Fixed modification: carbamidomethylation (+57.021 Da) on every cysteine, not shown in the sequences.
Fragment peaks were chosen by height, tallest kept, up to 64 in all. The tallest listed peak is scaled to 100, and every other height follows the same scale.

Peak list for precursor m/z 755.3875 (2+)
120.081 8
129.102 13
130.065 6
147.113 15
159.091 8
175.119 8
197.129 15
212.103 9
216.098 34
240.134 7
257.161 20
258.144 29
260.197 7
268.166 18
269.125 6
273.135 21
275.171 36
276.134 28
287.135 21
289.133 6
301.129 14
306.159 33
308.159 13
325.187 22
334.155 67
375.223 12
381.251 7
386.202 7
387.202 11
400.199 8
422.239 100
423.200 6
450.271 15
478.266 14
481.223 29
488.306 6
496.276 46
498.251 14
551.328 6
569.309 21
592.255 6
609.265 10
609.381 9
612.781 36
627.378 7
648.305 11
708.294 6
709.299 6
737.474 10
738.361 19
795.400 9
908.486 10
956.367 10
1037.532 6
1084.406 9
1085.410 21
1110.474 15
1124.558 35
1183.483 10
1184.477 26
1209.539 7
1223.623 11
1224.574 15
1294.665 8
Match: NTAVSEIEDTFKR
Est. probability: 90%
Modified residues: none
Elemental formula: C64H104N18O24
Explained intensity: 16%
Bonds covered: 8 of 12
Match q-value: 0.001
From protein: V-type proton ATPase subunit F (PSYICH_LOCUS2141, A0A9P0G843)
Position in protein: 46-58
Neutral mass: 1508.760 Da
Residues whose order the peaks leave open: N1-T2, E8-D9, T10-K12
Peak annotations:
120.081 8 immonium F
129.102 13 unassigned
130.065 6 unassigned
147.113 15 unassigned
159.091 8 unassigned
175.119 8 y1+
197.129 15 unassigned
212.103 9 unassigned
216.098 34 b2+
240.134 7 unassigned
257.161 20 unassigned
258.144 29 unassigned
260.197 7 unassigned
268.166 18 unassigned
269.125 6 b3-H2O+
273.135 21 unassigned
275.171 36 unassigned
276.134 28 unassigned
287.135 21 b3+
289.133 6 unassigned
301.129 14 unassigned
306.159 33 unassigned
308.159 13 unassigned
325.187 22 unassigned
334.155 67 unassigned
375.223 12 unassigned
381.251 7 unassigned
386.202 7 b4+
387.202 11 unassigned
400.199 8 unassigned
422.239 100 unassigned
423.200 6 unassigned
450.271 15 unassigned
478.266 14 unassigned
481.223 29 unassigned
488.306 6 unassigned
496.276 46 unassigned
498.251 14 unassigned
551.328 6 y4+
569.309 21 unassigned
592.255 6 unassigned
609.265 10 unassigned
609.381 9 unassigned
612.781 36 unassigned
627.378 7 unassigned
648.305 11 unassigned
708.294 6 unassigned
709.299 6 unassigned
737.474 10 unassigned
738.361 19 unassigned
795.400 9 y6+
908.486 10 y7+
956.367 10 unassigned
1037.532 6 y8+
1084.406 9 unassigned
1085.410 21 unassigned
1110.474 15 unassigned
1124.558 35 y9+
1183.483 10 unassigned
1184.477 26 unassigned
1209.539 7 unassigned
1223.623 11 y10+
1224.574 15 unassigned
1294.665 8 y11+

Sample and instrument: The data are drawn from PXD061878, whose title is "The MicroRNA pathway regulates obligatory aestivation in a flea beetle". The sample derives from Psylliodes chrysocephalus. Sample details: material: whole body, adult females (pool of 4). The protein sample was treated with trypsin for digestion. Tandem mass spectra were obtained on Q Exactive by means of HCD fragmentation.